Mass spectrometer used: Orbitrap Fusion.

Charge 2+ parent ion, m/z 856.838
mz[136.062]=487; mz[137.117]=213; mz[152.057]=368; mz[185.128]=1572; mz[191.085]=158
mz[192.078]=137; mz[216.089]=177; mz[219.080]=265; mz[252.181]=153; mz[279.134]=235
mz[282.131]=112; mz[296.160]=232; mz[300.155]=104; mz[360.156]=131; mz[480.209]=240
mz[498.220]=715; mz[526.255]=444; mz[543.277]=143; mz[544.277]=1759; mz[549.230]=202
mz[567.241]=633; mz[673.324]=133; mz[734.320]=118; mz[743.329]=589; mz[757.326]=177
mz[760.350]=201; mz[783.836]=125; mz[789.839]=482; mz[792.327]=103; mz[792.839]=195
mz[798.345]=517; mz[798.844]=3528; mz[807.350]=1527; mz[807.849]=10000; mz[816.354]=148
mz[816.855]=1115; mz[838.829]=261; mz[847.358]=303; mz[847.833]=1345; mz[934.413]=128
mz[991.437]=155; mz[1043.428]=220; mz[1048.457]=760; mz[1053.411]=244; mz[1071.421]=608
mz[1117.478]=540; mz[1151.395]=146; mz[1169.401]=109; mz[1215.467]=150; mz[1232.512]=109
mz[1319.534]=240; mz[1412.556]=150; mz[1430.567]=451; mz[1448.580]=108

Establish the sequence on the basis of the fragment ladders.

The precursor is at m/z 856.838, its charge is 2+, and its neutral mass is 1711.661 Da.

The y series goes from the C-terminus, and its starting value is water plus a proton (19.018):
y1 185.128: +166.110 = R(+10.01)
y2 300.155: +115.027 = D
y4 544.277: +244.122 = a gap that may be F + P, or L/I + M (this step gives no order)
y5 673.324: +129.047 = E
y6 760.350: +87.026 = S
y8 934.413: +174.063 = a mass that would fit S + S
y9 991.437: +57.024 = G
y10 1048.457: +57.020 = G
y11 1215.467: +167.010 = S(+79.97)
Subtracting the last y ion from MH+: 497.20 = residues left unassigned

b series (read from the N-terminus; start 1.007, a proton):
b ion 296.160: +295.153 = residues left unassigned
b ion 498.220: +202.060 = a gap that may be A + M, or D + S (this step gives no order)
b ion 1169.401: +671.181 = residues left unassigned

Together the steps give (295.153 Da)(202.060 Da)S(ph)GG(174.063 Da)SE(244.122 Da)DR(+10), with each open stretch written as its mass.

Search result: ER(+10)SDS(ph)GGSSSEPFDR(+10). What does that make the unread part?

Gap 295.153 -> ER(+10) (295.152)
Gap 202.060 -> SD (202.059)
Gap 174.063 -> SS (174.064)
Gap 244.122 -> PF (244.121)
Total: 1711.659 Da calculated, 1711.661 Da from the precursor.

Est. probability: 99%
Ions assigned: {"y1 +R(+10)": 185.13, "y2 +D": 300.16, "y4 +PF": 544.28, "y5 +E": 673.32, "y6 +S": 760.35, "y8 +SS": 934.41, "y9 +G": 991.44, "y10 +G": 1048.46, "y11 +S(ph)": 1215.47, "y14²⁺ +R(+10)SD": 792.33, "b2 +ER(+10)": 296.16, "b4 +SD": 498.22, "b11": 1169.40, "y6-NH3": 743.33, "y11-H3PO4": 1117.48, "y12-H3PO4": 1232.51, "y13-H3PO4": 1319.53, "b2-NH3": 279.13, "b4-H2O": 480.21, "b5-H3PO4": 567.24, "b11-H3PO4": 1071.42, "b11-H2O": 1151.40, "b14-H3PO4": 1430.57, "parent-H3PO4²⁺": 807.85, "parent-H2O²⁺": 847.83, "int PFD": 360.16, "y14²⁺ iso1": 792.84}